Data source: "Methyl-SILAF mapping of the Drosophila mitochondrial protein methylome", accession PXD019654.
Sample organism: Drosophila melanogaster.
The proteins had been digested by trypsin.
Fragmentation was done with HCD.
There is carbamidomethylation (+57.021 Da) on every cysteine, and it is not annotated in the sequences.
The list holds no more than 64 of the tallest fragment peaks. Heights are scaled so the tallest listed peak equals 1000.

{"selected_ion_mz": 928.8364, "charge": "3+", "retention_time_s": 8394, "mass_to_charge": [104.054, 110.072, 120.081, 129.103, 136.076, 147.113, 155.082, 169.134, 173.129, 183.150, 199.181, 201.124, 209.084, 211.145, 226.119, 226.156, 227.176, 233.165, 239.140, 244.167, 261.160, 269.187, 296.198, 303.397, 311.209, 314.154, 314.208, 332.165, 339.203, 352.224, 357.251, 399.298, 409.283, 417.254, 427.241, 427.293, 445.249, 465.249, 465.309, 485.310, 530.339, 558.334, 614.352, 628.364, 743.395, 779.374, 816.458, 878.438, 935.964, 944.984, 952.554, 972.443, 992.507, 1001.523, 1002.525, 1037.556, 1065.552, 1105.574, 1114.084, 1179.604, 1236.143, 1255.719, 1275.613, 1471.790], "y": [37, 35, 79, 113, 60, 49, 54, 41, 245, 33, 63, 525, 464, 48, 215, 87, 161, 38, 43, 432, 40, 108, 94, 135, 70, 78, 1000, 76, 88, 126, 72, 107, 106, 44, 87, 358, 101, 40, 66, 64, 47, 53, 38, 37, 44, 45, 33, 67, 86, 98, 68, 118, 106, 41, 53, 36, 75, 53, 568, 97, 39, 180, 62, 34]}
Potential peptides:
* SLLLMPGALGSSWTDFRPQIEQLPK: 99%
PTMs: none
Formula: C127H202N32O36S
Calculated monoisotopic mass: 2783.4680 Da
Error: +6.9 ppm
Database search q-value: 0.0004
Measured neutral mass: 2783.487 Da
Stretches of unproven order: S1-L2, G7-A8, G10-W13, T14-D15, F16-R17, P18-I20
Fragment annotation:
| m/z | ion |
|---|---|
| 314.208 | b3 |
| 1114.084 | y20^2 |
| 201.124 | b2 |
| 244.167 | y2 |
| 427.293 | b4 |
| 173.129 | a2 |
| 226.119 | internal PQ |
| 1255.719 | y10 |
| 227.176 | internal LL |
| 129.103 | y1-H2O |
| 399.298 | a4 |
| 409.283 | b4-H2O |
| 944.984 | y16^2 |
| 1179.604 | y21^2 |
| 296.198 | b3-H2O |
| 339.203 | internal PQI |
| 226.156 | y2-H2O |
| 120.081 | Imm-F |
| 1065.552 | y19^2 |
| 357.251 | y3 |
| 952.554 | y8 |
| 485.310 | y4 |
| 199.181 | internal LL-CO |
| 155.082 | internal PG |
| 1105.574 | y20-NH3^2 |
| 558.334 | b5 |
| 147.113 | y1 |
| 211.145 | internal LP |
| 530.339 | a5 |
| 1001.523 | y17^2 |
| 1236.143 | y22^2 |
| 614.352 | y5 |
| 104.054 | Imm-M |
| 628.364 | y10^2 |
| 1471.790 | y12 |
| 183.150 | internal LP-CO |